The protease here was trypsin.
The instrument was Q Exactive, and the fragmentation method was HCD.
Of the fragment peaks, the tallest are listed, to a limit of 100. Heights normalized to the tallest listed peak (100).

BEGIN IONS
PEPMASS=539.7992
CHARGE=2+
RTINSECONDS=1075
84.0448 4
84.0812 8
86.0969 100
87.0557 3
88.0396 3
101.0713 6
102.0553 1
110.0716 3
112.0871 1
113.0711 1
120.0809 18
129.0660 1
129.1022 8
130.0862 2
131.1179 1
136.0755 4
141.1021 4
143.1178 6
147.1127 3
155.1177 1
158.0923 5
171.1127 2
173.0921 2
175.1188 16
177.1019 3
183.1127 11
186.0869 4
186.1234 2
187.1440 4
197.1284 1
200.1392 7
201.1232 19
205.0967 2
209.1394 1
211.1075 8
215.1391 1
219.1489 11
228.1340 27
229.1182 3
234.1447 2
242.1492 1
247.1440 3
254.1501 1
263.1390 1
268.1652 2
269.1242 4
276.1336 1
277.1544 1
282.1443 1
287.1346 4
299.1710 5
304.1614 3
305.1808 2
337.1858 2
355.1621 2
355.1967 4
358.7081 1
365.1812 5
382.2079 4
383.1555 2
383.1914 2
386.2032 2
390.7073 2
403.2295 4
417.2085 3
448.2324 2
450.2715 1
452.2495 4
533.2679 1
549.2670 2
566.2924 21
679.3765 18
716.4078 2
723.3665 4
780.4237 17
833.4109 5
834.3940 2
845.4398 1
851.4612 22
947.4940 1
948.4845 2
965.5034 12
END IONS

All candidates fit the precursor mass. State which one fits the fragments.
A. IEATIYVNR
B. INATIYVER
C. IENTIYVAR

INATIYVER, labeled B.

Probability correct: 0.99
Matched peaks:
- 84.0448: imm. E-H2O
- 86.0969: imm. L/I
- 87.0557: imm. N
- 102.0553: imm. E
- 112.0871: imm. R-NH3
- 136.0755: imm. Y
- 158.0923: y1-NH3
- 173.0921: int(AT)
- 175.1188: y1
- 186.0869: int(NA)
- 187.1440: int(TI-CO)
- 197.1284: int(TI-H2O)
- 200.1392: a2
- 201.1232: int(VE-CO)
- 211.1075: b2-NH3
- 215.1391: int(TI)
- 228.1340: b2
- 229.1182: int(VE)
- 263.1390: int(YV)
- 277.1544: int(IY)
- 282.1443: b3-NH3
- 287.1346: y2-NH3
- 299.1710: b3
- 304.1614: y2
- 382.2079: b4-H2O
- 383.1914: b4-NH3
- 386.2032: y3-NH3
- 403.2295: y3
- 549.2670: y4-NH3
- 566.2924: y4
- 679.3765: y5
- 780.4237: y6
- 851.4612: y7
- 947.4940: y8-H2O
- 948.4845: y8-NH3
- 965.5034: y8